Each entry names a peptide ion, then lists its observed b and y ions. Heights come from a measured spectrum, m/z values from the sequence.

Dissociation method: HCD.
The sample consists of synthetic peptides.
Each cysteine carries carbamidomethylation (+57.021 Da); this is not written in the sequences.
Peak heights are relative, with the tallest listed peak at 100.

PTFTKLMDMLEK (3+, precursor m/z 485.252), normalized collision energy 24
147.113 = 14 y1;
199.108 = 22 b2;
276.155 = 4 y2;
288.163 = 3 b5²⁺;
344.705 = 9 b6²⁺;
346.176 = 2 b3;
383.677 = 1 y6²⁺;
389.239 = 3 y3;
410.225 = 4 b7²⁺;
440.219 = 5 y7²⁺;
447.224 = 6 b4;
467.739 = 6 b8²⁺;
504.267 = 7 y8²⁺;
520.280 = 14 y4;
533.259 = 3 b9²⁺;
554.791 = 13 y9²⁺;
575.319 = 10 b5;
589.801 = 3 b10²⁺;
628.325 = 79 y10²⁺;
635.307 = 23 y5;
654.322 = 3 b11²⁺;
678.849 = 100 y11²⁺;
688.403 = 1 b6;
766.347 = 26 y6;
879.431 = 15 y7;
934.470 = 1 b8;
1007.526 = 4 y8;
1065.511 = 3 b9;
1108.574 = 3 y9

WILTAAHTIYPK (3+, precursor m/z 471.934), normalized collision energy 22
147.113 = 1 y1;
244.166 = 5 y2;
300.171 = 14 b2;
379.713 = 2 y6²⁺;
397.221 = 1 b7²⁺;
413.255 = 1 b3;
415.232 = 3 y7²⁺;
450.751 = 6 y8²⁺;
501.274 = 17 y9²⁺;
520.313 = 1 y4;
557.816 = 100 y10²⁺;
585.819 = 1 b10²⁺;
614.358 = 26 y11²⁺;
621.361 = 4 y5;
634.345 = 1 b11²⁺;
758.420 = 3 y6;
829.457 = 2 y7;
900.494 = 3 y8;
1001.541 = 2 y9

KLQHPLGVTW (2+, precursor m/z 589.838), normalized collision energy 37
205.097 = 100 y1;
306.145 = 92 y2;
370.245 = 5 b3;
387.735 = 33 b7²⁺;
437.269 = 8 b8²⁺;
462.235 = 6 y4;
507.304 = 82 b4;
604.357 = 6 b5;
672.372 = 10 y6;
717.441 = 10 b6;
774.462 = 28 b7;
873.531 = 45 b8;
974.578 = 12 b9

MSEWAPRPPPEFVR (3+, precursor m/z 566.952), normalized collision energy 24
175.119 = 2 y1;
219.080 = 11 b2;
348.122 = 7 b3;
372.706 = 1 y6²⁺;
421.232 = 1 y7²⁺;
421.256 = 1 y3;
429.700 = 1 b7²⁺;
478.226 = 1 b8²⁺;
499.283 = 1 y8²⁺;
526.753 = 1 b9²⁺;
534.202 = 2 b4;
547.809 = 48 y9²⁺;
550.298 = 1 y4;
583.327 = 38 y10²⁺;
605.239 = 3 b5;
647.351 = 1 y5;
676.367 = 61 y11²⁺;
740.888 = 53 y12²⁺;
744.404 = 1 y6;
784.404 = 100 y13²⁺;
841.457 = 3 y7;
858.393 = 1 b7

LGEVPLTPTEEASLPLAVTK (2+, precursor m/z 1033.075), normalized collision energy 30
147.113 = 3 y1;
171.113 = 23 b2;
248.160 = 16 y2;
300.155 = 100 b3;
347.229 = 10 y3;
399.224 = 30 b4;
418.266 = 10 y4;
496.277 = 7 b5;
579.324 = 3 y11²⁺;
609.361 = 9 b6;
628.403 = 70 y6;
678.374 = 23 y13²⁺;
710.408 = 22 b7;
728.898 = 19 y14²⁺;
741.487 = 8 y7;
828.519 = 9 y8;
833.967 = 59 y16²⁺;
883.501 = 6 y17²⁺;
899.556 = 11 y9;
1028.599 = 10 y10;
1157.641 = 5 y11;
1258.689 = 4 y12;
1355.742 = 96 y13;
1437.747 = 2 b14;
1456.789 = 18 y14;
1569.873 = 5 y15;
1666.926 = 34 y16

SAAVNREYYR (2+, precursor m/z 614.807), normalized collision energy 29
159.076 = 34 b2;
175.119 = 100 y1;
230.114 = 49 b3;
338.182 = 15 y2;
446.220 = 19 b8²⁺;
450.720 = 6 y6²⁺;
500.254 = 5 y7²⁺;
501.246 = 40 y3;
535.773 = 6 y8²⁺;
630.288 = 16 y4;
891.432 = 62 b8;
1054.495 = 45 b9

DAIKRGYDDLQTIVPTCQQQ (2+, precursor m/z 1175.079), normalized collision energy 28
147.076 = 3 y1;
275.135 = 3 y2;
403.194 = 2 y3;
563.224 = 6 y4;
584.352 = 2 b5;
664.272 = 1 y5;
688.844 = 2 b12²⁺;
761.325 = 100 y6;
794.920 = 2 b14²⁺;
804.436 = 1 b7;
860.393 = 26 y7;
919.463 = 7 b8;
973.477 = 2 y8;
973.986 = 1 b17²⁺;
1025.505 = 1 y17²⁺;
1034.490 = 8 b9;
1038.015 = 2 b18²⁺;
1074.525 = 1 y9;
1102.044 = 6 b19²⁺;
1117.565 = 3 y19²⁺;
1147.574 = 3 b10;
1202.583 = 1 y10;
1275.633 = 4 b11;
1376.680 = 2 b12;
1489.765 = 7 b13;
1588.833 = 12 b14

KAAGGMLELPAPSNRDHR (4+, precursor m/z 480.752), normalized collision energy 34
110.071 = 14 Imm-H;
175.119 = 33 y1;
294.483 = 2 y7³⁺;
312.178 = 86 y2;
315.176 = 2 b7²⁺;
350.513 = 12 y9³⁺;
385.219 = 5 b5;
431.222 = 4 y11³⁺;
441.220 = 25 y7²⁺;
476.739 = 12 y8²⁺;
516.260 = 34 b6;
525.265 = 100 y9²⁺;
581.807 = 10 y10²⁺;
583.306 = 4 y4;
629.344 = 21 b7;
646.329 = 6 y11²⁺;
669.348 = 2 b14²⁺;
758.387 = 38 b8;
871.471 = 3 b9

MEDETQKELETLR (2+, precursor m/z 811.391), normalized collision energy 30
175.119 = 50 y1;
261.090 = 51 b2;
288.203 = 16 y2;
376.117 = 61 b3;
389.251 = 55 y3;
505.160 = 31 b4;
518.293 = 45 y4;
559.314 = 12 y9²⁺;
606.208 = 17 b5;
623.836 = 25 y10²⁺;
631.377 = 72 y5;
681.349 = 39 y11²⁺;
734.266 = 10 b6;
745.870 = 8 y12²⁺;
760.420 = 100 y6;
862.361 = 3 b7;
888.515 = 85 y7;
991.404 = 14 b8;
1016.573 = 44 y8;
1104.488 = 5 b9;
1117.621 = 33 y9;
1246.664 = 10 y10;
1361.691 = 11 y11

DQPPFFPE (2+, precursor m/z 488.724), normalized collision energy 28
148.060 = 14 y1;
244.093 = 27 b2;
245.113 = 100 y2;
341.146 = 2 b3;
438.198 = 1 b4;
585.267 = 4 b5;
636.303 = 2 y5;
732.335 = 19 b6;
733.356 = 58 y6;
829.388 = 2 b7

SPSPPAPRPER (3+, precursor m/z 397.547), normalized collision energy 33
175.119 = 15 y1;
185.092 = 25 b2;
272.124 = 3 b3;
327.688 = 3 y5²⁺;
363.206 = 4 y6²⁺;
401.214 = 3 y3;
411.733 = 60 y7²⁺;
460.259 = 100 y8²⁺;
503.775 = 94 y9²⁺;
508.762 = 5 b10²⁺;
552.301 = 11 y10²⁺;
654.368 = 2 y5;
725.405 = 2 y6;
822.458 = 4 y7

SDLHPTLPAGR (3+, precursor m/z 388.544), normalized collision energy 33
175.119 = 40 y1;
200.619 = 43 y4²⁺;
203.066 = 8 b2;
232.140 = 13 y2;
257.161 = 1 y5²⁺;
303.178 = 54 y3;
316.150 = 1 b3;
356.211 = 1 y7²⁺;
400.230 = 100 y4;
424.741 = 1 y8²⁺;
453.209 = 33 b4;
513.314 = 5 y5;
550.262 = 4 b5;
614.362 = 5 y6;
651.310 = 12 b6;
711.415 = 33 y7;
764.394 = 2 b7